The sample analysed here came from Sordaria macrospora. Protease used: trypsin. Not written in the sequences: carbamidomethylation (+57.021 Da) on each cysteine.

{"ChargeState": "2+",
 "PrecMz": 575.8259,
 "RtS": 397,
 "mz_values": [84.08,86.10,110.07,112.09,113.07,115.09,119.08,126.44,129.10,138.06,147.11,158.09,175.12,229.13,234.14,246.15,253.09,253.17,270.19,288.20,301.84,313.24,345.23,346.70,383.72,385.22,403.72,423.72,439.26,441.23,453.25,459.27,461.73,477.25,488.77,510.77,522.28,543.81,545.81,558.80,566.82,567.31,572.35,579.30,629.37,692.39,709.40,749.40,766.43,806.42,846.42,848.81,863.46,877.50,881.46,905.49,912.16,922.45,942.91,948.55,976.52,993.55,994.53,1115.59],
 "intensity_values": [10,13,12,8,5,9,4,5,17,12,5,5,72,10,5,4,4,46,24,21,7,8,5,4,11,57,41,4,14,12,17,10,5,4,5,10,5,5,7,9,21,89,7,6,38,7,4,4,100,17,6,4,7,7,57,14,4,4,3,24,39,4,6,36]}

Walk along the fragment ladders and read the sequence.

Precursor m/z = 575.8259, charge = 2+, neutral mass = 1149.637 Da.

y fragments, read from the C-terminus, starting with one water and one proton (19.018):
y1 175.12: +156.10 = R
y2 246.15: +71.03 = A
y3 345.23: +99.08 = V
y4 459.27: +114.04 = N
y5 572.35: +113.08 = L/I
y6 629.37: +57.02 = G
y7 766.43: +137.06 = H
y8 881.46: +115.03 = D
Final y -> MH+: 269.18 = possibly L/I + R

b ladder as read from the N-terminus, with a proton (1.007) as the base:
b2 270.19: +269.18 = possibly L/I + R
b3 385.22: +115.03 = D
b4 522.28: +137.06 = H
b5 579.30: +57.02 = G
b6 692.39: +113.09 = L/I
b7 806.42: +114.03 = N
b8 905.49: +99.07 = V
b9 976.52: +71.03 = A
Subtracting water and the last b ion from MH+: 156.11 = R

These singly charged ions give only part of the sequence: <gap 269.18>DHGLNVAR. L stands for leucine or isoleucine, which have the same mass.

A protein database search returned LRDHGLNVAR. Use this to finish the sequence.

Gap 269.18 -> LR (269.185)
The peptide's calculated mass is 1149.637 Da.

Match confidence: high, 99%
Fragment matches:
ion	m/z
immonium L/I	86.10
immonium H	110.07
immonium R-NH3	112.09
y1-NH3	158.09
y1	175.12
y2-NH3	229.13
y2	246.15
int. DH	253.09
b2-NH3	253.17
b2	270.19
y3	345.23
b6^2+	346.70
y7^2+	383.72
b3	385.22
b7^2+	403.72
y8^2+	441.23
b8^2+	453.25
y4	459.27
b9^2+	488.77
y9-NH3^2+	510.77
b4	522.28
prec-H2O^2+	566.82
prec-NH3^2+	567.31
y5	572.35
b5	579.30
y6	629.37
b6	692.39
y7-NH3	749.40
y7	766.43
b7	806.42
y8-H2O	863.46
a8	877.50
y8	881.46
b8	905.49
b9	976.52